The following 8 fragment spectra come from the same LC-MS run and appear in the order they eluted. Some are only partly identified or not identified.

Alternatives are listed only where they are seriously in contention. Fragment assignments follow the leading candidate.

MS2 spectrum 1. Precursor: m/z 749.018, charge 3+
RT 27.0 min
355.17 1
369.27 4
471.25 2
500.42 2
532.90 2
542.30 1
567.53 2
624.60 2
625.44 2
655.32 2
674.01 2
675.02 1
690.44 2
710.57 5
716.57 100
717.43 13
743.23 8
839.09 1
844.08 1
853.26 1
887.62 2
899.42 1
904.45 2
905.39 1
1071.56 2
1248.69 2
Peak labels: y_4 (471.25) | y_6 +IA (655.32) | y_8 +ED (899.42) | b_6(2+) (369.27) | b_11(2+) (674.01) | b_10-98(2+) (567.53) | b_11-98 (1248.69) | b_16-98(2+) (887.62) | parent-98(3+) (716.57) | parent-18(3+) (743.23)
Best hit: RRHSSLPTES[Phospho]DEDIAPAQR, about even, 60% / RRHSS[Phospho]LPTESDEDIAPAQR, less likely, 10% / RRHSSLPT[Phospho]ESDEDIAPAQR, less likely, 10% / RRHS[Phospho]SLPTESDEDIAPAQR, less likely, 10%
The peaks do not settle the modification site.
Protein's organism: Mus musculus
Neutral mass: 2244.032 Da

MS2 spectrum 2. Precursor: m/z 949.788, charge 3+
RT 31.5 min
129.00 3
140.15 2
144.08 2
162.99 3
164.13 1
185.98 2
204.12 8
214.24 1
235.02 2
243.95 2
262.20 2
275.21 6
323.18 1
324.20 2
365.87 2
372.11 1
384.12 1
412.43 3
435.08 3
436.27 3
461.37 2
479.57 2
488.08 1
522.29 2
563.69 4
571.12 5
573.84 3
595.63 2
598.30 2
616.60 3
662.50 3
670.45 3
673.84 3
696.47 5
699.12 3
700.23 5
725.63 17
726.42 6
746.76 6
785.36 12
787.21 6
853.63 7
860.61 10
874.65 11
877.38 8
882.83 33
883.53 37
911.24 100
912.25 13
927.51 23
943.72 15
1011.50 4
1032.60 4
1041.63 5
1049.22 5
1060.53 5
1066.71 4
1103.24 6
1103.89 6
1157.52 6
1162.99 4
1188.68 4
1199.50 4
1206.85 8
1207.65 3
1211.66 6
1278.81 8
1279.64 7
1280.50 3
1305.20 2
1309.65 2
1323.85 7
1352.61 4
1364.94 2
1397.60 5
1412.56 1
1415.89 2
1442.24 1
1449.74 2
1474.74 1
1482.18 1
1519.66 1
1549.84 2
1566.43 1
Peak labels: y_2 +KK (275.21) | y_13 (1352.61) | y_22(2+) (1162.99) | y_23(2+) +S (1206.85) | y_25(2+) +PH (1323.85) | y_25(3+) (882.83) | b_4 (435.08) | b_5 +S (522.29) | b_13 (1397.60) | b_16(2+) +PPE (860.61) | y_10-18 (1011.50) | y_14(2+) or b_21(3+) (725.63) | parent-18(3+) (943.72)
Best hit: AEPHSEDDSRDASPPEPASPTIGLDKK via the M+1 peak, highly likely, 90%
Explained intensity: 22%
Protein's organism: Mus musculus
Neutral mass: 2846.342 Da (M+1 peak)
Order not fixed by the main ion series: A1-E2, P3-H4, E6-S13, P15-E16, P17-D25

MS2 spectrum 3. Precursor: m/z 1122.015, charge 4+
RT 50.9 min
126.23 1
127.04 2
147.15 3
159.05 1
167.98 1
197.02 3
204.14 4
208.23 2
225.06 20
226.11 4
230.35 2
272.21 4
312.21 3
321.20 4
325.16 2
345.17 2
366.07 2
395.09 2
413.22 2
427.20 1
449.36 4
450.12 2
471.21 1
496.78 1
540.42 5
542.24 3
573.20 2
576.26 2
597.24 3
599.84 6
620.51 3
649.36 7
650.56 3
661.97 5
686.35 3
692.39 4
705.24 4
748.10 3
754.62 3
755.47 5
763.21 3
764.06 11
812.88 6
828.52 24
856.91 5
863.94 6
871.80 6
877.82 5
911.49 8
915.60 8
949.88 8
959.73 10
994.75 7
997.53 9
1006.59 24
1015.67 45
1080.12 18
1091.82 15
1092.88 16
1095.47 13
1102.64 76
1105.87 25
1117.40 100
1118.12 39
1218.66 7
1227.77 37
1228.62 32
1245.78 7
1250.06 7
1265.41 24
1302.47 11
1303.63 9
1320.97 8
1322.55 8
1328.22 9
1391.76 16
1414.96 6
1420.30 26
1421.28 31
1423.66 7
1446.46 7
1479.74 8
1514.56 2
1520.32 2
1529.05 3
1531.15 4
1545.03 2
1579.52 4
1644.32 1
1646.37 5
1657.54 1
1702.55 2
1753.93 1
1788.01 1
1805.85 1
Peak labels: y_1 +K (147.15) | y_4 +SSK (449.36) | y_6 +SL (649.36) | y_10(2+) (540.42) | y_11(2+) +N (597.24) | y_12 +E (1322.55) | y_12(2+) (661.97) | y_13 +T (1423.66) | y_14(2+) +A (748.10) | y_22(2+) (1227.77) | y_28(2+) (1529.05) | y_29(2+) +T (1579.52) | y_34(3+) (1265.41) | y_37(3+) +TYD (1391.76) | y_38(3+) +S (1420.30) | b_2 +SH (225.06) | b_3 +S (312.21) | b_4 +T (413.22) | b_5 +Y (576.26) | b_9(2+) (542.24) | b_10(2+) +D (599.84) | b_13(2+) +QTV (764.06) | b_15(2+) +ES (871.80) | b_16(2+) +S (915.60) | b_18(2+) +SL (1015.67) | b_26(3+) (997.53) | y_22-18(2+) (1218.66) | b_18-18(2+) (1006.59) | a_2 (197.02) | b_14(2+) or b_7 (828.52) | b_29-18(3+) or b_29-17(3+) (1091.82) | parent-18(4+) (1117.40)
Best hit: SHSTYDHVRDQTVESSSLPMESQEEEATENSTLESLSSKK via the M+2 peak, more likely than not, 75% / SHSTYDHVRDQTVESSSLPMESQ[Deamidated]EEEATENSTLESLSSKK via the M+1 peak, less likely, 15% / SHSTYDHVRDQTVESSSLPMESQEEEATEN[Deamidated]STLESLSSKK via the M+1 peak, less likely, 5%
The 1 Da shift has two readings: isotope or deamidation.
Protein's organism: Mus musculus
Neutral mass: 4484.031 Da (M+2 peak)

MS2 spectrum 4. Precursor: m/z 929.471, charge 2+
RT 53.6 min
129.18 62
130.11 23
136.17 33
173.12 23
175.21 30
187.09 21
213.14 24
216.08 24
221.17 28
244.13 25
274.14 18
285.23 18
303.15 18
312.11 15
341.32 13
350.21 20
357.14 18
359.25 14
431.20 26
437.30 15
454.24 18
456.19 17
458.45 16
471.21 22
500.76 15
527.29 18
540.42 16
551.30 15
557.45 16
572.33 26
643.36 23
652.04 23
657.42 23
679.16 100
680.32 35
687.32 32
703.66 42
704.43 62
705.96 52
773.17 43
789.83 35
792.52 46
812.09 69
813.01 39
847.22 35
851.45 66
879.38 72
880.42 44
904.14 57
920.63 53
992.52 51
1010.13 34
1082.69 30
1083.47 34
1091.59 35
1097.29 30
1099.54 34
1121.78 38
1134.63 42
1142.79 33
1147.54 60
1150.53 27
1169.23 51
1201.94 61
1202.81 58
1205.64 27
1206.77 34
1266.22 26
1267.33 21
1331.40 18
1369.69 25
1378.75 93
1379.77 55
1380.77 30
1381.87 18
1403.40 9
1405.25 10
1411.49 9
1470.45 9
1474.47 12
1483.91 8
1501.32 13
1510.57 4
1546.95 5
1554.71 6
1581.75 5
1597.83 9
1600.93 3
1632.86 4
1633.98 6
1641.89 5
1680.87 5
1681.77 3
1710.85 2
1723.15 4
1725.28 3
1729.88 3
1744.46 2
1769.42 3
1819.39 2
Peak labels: y_1 +R (175.21) | y_3 +KQ (431.20) | y_6 +PTY (792.52) | y_7 +S (879.38) | y_8 +L (992.52) | y_9 +V (1091.59) | y_10 +N (1205.64) | y_13 +SWY (1641.89) | b_2 +SQ (216.08) | b_5 +SWY (652.04) | b_4-18 (471.21) | b_3-18 or y_2-18 (285.23) | y_2 or b_3 (303.15) | Y immonium (136.17) | y_7 iso1 (880.42)
Best hit: SQSWYNVLSPTYKQR via the M+1 peak, almost certain, 99%
Explained intensity: 18%
Protein's organism: Mus musculus
Neutral mass: 1856.927 Da (M+1 peak)
Order not fixed by the main ion series: S1-Q2, S3-Y5, P10-Y12, K13-Q14

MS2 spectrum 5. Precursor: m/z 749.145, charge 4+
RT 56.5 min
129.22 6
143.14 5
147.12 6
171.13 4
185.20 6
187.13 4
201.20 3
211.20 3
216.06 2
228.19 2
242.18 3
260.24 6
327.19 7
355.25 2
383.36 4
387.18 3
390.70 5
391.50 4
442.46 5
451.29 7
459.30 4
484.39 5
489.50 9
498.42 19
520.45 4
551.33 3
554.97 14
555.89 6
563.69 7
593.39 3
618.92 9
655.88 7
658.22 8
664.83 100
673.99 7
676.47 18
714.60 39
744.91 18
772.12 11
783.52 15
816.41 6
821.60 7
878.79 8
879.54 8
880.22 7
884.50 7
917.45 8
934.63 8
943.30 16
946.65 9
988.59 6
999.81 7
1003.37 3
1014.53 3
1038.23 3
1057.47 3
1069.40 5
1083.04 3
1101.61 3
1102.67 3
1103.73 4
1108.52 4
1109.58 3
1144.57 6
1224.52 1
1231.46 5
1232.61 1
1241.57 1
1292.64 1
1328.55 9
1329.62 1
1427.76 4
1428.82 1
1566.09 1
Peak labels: y_1 +K (147.12) | y_7 (816.41) | y_8 +T (917.45) | y_8(2+) (459.30) | y_9 +A (988.59) | y_10 +L (1101.61) | y_10(2+) (551.33) | y_14 (1427.76) | y_14(2+) (714.60) | y_15(2+) +D (772.12) | y_16(2+) +V (821.60) | y_17(2+) +D (878.79) | y_18(2+) +Q (943.30) | y_19(2+) +L (999.81) | b_3 +RLL (383.36) | b_4 +H (520.45) | b_6(2+) +ME (390.70) | b_9 +SQL (1108.52) | b_10(2+) +Q (618.92) | b_11(2+) +D (676.47) | b_13(2+) +VD (783.52) | b_17(2+) (946.65) | b_8-18(2+) (489.50) | a_2 (242.18) | a_3 (355.25) | b_8(2+) or y_4-18 (498.42) | b_9(2+) or b_14(3+) (554.97) | b_9 iso1 (1109.58) | y_14 iso1 (1428.82)
Best hit: RLLHMESQLQDVDPGGDLATVNSQLKK via the M+1 peak, almost certain, 99%
Explained intensity: 44%
Protein's organism: Mus musculus
Neutral mass: 2992.551 Da (M+1 peak)
Order not fixed by the main ion series: R1-L3, M5-E6, S7-Q8, P14-D17, V21-K26

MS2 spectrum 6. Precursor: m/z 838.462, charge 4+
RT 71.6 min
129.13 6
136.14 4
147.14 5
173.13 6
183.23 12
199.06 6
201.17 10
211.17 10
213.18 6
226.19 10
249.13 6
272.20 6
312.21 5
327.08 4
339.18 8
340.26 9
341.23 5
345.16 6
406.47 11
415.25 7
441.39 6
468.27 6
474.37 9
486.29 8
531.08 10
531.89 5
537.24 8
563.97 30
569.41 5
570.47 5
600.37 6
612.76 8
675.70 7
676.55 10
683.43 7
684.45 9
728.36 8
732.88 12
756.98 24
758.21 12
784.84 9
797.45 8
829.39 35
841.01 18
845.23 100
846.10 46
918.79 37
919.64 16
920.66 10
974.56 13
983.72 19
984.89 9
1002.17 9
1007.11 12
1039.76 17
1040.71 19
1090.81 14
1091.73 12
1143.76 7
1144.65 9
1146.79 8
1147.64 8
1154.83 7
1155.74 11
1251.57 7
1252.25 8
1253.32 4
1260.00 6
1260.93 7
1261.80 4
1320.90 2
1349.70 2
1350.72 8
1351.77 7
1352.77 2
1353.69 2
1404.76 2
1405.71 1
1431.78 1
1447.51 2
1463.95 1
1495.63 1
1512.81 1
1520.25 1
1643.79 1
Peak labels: y_1 +K (147.14) | y_5 (569.41) | y_12 (1350.72) | y_13 +L (1463.95) | y_13(2+) (732.88) | y_15(2+) +PQ (845.23) | y_15(3+) (563.97) | y_16(2+) +F (918.79) | y_16(3+) (612.76) | y_19(2+) +TNE (1090.81) | b_2 +TP (199.06) | b_5 +TSV (486.29) | b_6 +N (600.37) | b_7 +Q (728.36) | b_8 +T (829.39) | b_14 (1512.81) | b_14(2+) (756.98) | y_1-18 (129.13) | b_5-18 (468.27) | a_3 (272.20) | y_17-17(2+) or y_17-18(2+) (974.56) | y_12 iso1 (1351.77)
Best hit: TPTSVNQTPIETNEFPQLPEGLEKKPIVLK via the M+3 peak, highly likely, 95%
Explained intensity: 40%
Protein's organism: Mus musculus
Neutral mass: 3349.819 Da (M+3 peak)
Order not fixed by the main ion series: T1-P2, T3-V5, P9-E11, T12-E14, P16-Q17, P19-K25, P26-L29

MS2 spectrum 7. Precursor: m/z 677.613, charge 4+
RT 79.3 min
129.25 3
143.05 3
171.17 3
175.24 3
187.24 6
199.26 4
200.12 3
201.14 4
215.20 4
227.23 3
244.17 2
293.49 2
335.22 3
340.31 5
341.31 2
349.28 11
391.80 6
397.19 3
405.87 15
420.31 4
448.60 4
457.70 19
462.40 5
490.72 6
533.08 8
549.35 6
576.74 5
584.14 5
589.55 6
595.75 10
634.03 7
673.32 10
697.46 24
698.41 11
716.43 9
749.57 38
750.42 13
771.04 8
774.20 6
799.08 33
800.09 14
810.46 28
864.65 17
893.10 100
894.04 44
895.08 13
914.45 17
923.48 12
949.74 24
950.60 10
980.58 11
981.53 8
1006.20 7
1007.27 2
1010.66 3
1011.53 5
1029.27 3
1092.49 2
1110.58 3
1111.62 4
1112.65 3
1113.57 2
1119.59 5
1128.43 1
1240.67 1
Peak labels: y_1 +R (175.24) | y_4 +PNY (549.35) | y_7(2+) +QVH (457.70) | y_8 +P (1010.66) | y_12(2+) (749.57) | y_13(2+) +V (799.08) | y_14(2+) +M (864.65) | y_15(2+) +G (893.10) | y_15(3+) (595.75) | y_16(2+) +L (949.74) | y_17(2+) +L (1006.20) | b_6 (697.46) | b_6(2+) (349.28) | b_7 +L (810.46) | b_7(2+) (405.87) | b_8 +L (923.48) | b_8(2+) (462.40) | b_9 +G (980.58) | b_10 +M (1111.62) | b_18(2+) (1011.53) | parent-18(4+) (673.32) | b_6 iso1 (698.41) | b_9 iso1 (981.53) | b_10 iso1 (1112.65)
Best hit: ERVLAQLLGMVCEVRPQVHPNYR, almost certain, 99%
Explained intensity: 61%
Protein's organism: Mus musculus
Neutral mass: 2706.423 Da
Order not fixed by the main ion series: E1-Q6, C12-R15, Q17-V18, P20-Y22

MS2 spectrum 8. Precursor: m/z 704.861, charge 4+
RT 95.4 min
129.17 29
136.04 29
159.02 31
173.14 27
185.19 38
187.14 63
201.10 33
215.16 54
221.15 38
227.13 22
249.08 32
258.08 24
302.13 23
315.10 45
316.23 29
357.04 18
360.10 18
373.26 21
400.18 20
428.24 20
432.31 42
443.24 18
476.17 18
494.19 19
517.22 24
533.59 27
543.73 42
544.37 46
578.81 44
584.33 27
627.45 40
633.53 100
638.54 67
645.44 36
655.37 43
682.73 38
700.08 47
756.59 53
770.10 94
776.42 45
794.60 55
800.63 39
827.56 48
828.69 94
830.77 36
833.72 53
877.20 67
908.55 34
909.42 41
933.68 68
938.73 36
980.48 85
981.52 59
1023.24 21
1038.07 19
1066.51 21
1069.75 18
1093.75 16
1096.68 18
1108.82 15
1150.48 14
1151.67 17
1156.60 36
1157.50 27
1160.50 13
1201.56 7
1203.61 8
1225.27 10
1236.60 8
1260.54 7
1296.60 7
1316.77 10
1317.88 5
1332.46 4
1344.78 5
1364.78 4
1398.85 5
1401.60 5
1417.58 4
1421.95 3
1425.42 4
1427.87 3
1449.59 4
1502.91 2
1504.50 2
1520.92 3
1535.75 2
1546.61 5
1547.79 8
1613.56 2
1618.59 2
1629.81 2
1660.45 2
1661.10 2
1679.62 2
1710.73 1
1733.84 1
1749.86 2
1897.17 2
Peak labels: y_3 +PEK (373.26) | y_5 +GS (517.22) | y_6 +Q (645.44) | y_7 +M (776.42) | y_11 (1156.60) | y_11(2+) (578.81) | y_13 +EL (1398.85) | y_22(2+) (1236.60) | b_2 +TL (215.16) | b_7(2+) (428.24) | b_12 (1417.58) | b_13 +E (1546.61) | b_14(2+) +L (830.77) | b_20(2+) (1150.48) | y_1-18 (129.17) | y_2-18 (258.08) | y_4-17 (443.24) | a_2 (187.14) | W immonium (159.02) | y_11 iso1 (1157.50)
Best hit: TLEPVWKEEASFELPGLLMQGSPEK via the M+1 peak, highly likely, 90%
Explained intensity: 21%
Protein's organism: Mus musculus
Neutral mass: 2815.415 Da (M+1 peak)
Order not fixed by the main ion series: T1-L2, P4-K7, E8-F12, P15-L18, G21-S22, P23-K25

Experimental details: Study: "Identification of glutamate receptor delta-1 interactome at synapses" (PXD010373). The biological source of the sample is Mus musculus. The study maps proteins that bind the glutamate receptor delta-1 (GluD1) at developing synapses, to explain how it organises inhibitory synapses. GluD1 was immunoprecipitated from synaptic membrane fractions of postnatal day 15 mouse brains in three independent replicates, each compared with a control pull-down using total rabbit IgG. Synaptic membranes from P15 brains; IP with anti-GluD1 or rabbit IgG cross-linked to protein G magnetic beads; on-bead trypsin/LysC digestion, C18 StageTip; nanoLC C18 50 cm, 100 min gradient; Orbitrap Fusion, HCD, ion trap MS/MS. Sample details: strain: Swiss; material: brain synaptic membrane fraction; time: postnatal day 15; extract: immunoprecipitation, on-bead tryptic digest. The proteins underwent trypsin digestion. Spectra were acquired by HCD fragmentation; the instrument was Orbitrap Fusion Lumos. The fragment scans are low resolution (about ±0.5 m/z).